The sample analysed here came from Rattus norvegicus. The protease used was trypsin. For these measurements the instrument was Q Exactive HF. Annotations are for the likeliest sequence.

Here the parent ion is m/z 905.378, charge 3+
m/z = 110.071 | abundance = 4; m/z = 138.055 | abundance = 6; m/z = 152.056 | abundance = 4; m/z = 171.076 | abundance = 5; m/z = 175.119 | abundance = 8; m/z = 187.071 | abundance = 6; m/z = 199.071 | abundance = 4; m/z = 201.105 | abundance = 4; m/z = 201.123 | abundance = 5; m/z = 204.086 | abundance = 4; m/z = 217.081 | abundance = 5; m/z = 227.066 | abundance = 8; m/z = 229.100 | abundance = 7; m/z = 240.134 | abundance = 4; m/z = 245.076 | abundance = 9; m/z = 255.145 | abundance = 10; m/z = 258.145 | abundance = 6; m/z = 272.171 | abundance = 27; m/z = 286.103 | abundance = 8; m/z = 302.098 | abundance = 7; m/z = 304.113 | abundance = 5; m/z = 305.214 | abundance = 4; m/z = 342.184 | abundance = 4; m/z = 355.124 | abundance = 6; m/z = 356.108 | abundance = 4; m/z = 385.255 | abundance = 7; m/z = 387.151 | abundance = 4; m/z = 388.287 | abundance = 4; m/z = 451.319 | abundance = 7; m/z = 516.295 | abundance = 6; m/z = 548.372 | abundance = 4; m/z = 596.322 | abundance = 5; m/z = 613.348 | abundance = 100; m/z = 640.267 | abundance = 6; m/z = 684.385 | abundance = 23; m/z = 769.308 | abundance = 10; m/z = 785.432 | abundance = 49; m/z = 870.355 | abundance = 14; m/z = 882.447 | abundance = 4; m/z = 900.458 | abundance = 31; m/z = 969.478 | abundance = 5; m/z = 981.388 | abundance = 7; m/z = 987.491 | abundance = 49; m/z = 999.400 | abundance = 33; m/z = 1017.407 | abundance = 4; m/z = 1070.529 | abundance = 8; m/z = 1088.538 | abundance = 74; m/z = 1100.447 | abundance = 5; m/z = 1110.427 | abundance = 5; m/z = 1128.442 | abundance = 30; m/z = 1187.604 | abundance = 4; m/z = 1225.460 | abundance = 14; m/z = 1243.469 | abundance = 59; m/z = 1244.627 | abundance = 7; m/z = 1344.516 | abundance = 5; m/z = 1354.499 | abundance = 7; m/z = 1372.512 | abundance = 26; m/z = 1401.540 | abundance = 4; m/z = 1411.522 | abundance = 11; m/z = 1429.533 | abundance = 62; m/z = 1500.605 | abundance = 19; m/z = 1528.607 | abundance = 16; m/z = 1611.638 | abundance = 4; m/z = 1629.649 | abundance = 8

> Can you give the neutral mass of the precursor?
(m/z − 1.00728) × 3 = 2713.112 Da.

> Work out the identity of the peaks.
- y1 +R, 175.119
- y2 +P, 272.171
- y3 +L, 385.255
- y4 +M, 516.295
- y5 +P, 613.348
- y6 +A, 684.385
- y7 +T, 785.432
- y8 +D, 900.458
- y9 +S, 987.491
- y10 +T, 1088.538
- y11 +V, 1187.604
- y12 +G, 1244.627
- y2-17, 255.145
- y5-17, 596.322
- y8-18, 882.447
- y9-18, 969.478
- y10-18, 1070.529
- b2-98, 227.066
- b3-98, 355.124
- b5-98, 640.267
- b6-98, 769.308
- b7-98, 870.355
- b8-98, 999.400
- b9-98, 1128.442
- b10-98, 1243.469
- b11-98, 1372.512
- b12-98, 1429.533
- b13-98, 1528.607
- b14-98, 1629.649
- int EG, 187.071
- int DT-18, 199.071
- int PM-28, 201.105
- int VT, 201.123
- int DT, 217.081
- int PM, 229.100
- int GVT-18, 240.134
- int ED, 245.076
- int GVT, 258.145
- int TSD-18, 286.103
- int DEG, 302.098
- int TSD, 304.113
- int PML, 342.184

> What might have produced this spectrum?
(+42.01)-S(+79.97)DQERETEEDEGVTSDTAPMLPR
Match probability: 0.90
Lower-ranked matches: (+42.01)-SDQERET(+79.97)EEDEGVTSDTAPMLPR 0.05
The doubt is over which residue is modified.

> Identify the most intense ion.
At m/z 613.348 the ion is y5, which denotes the last 5 residues (PMLPR), charge 1+.

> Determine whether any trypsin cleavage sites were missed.
Cleavage was missed after R5, for a total of 1.